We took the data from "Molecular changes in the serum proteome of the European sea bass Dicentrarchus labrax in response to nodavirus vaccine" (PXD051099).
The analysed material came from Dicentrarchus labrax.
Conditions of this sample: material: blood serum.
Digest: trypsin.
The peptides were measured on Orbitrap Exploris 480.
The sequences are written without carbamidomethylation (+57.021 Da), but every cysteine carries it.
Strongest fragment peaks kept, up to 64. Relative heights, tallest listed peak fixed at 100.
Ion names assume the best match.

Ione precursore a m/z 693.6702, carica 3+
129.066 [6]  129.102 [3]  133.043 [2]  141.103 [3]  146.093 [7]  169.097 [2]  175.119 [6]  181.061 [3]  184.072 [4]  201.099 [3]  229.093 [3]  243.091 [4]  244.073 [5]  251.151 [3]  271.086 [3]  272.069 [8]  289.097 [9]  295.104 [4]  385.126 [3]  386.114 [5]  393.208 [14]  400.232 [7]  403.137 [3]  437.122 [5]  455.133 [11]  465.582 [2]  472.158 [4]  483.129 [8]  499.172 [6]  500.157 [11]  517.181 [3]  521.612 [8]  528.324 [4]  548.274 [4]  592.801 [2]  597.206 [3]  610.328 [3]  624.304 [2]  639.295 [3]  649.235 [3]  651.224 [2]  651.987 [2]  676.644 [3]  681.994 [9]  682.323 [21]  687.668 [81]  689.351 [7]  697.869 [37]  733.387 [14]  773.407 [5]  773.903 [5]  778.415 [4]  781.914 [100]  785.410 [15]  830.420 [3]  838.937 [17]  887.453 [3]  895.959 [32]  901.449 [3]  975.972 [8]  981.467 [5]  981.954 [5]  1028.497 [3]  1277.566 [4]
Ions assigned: 175.119 y1 +R; 400.232 y4 +GPA; 528.324 y5 +K; 785.410 y7 +PC; 393.208 y7^2; 1028.497 y10 +GGE; 592.801 y11^2 +R; 697.869 y13^2 +PL; 733.387 y14^2 +A; 781.914 y15^2 +P; 838.937 y16^2 +N; 895.959 y17^2 +N; 975.972 y18^2 +C; 289.097 b2 +QC; 403.137 b3 +N; 517.181 b4 +N; 689.351 y13-NH3^2; 773.407 y15-NH3^2; 830.420 y16-NH3^2; 887.453 y17-NH3^2; 271.086 b2-H2O; 272.069 b2-NH3; 385.126 b3-H2O; 386.114 b3-NH3; 499.172 b4-H2O; 500.157 b4-NH3; 597.206 b5-NH3; 1277.566 b12-NH3; 639.295 b12-NH3^2; 687.668 prec-H2O^3; 141.103 internal PA-CO; 169.097 internal PA; 201.099 internal NN-CO; 229.093 internal NN; 610.328 internal PLRGGE; 133.043 immonium C(cam); 773.903 y15-NH3^2 iso1
Sequences that fit:
- QCNNPAPLRGGEPCKGPAR, probability 99%
Chemical formula: C84H139N31O27S2 | Calculated mass: 2077.9898 Da | Share of listed intensity explained: 76% | Taxon: Dicentrarchus labrax | Neutral mass: 2077.989 Da | Order taken from the database: P7-L8, G10-E12, P13-C14, G16-A18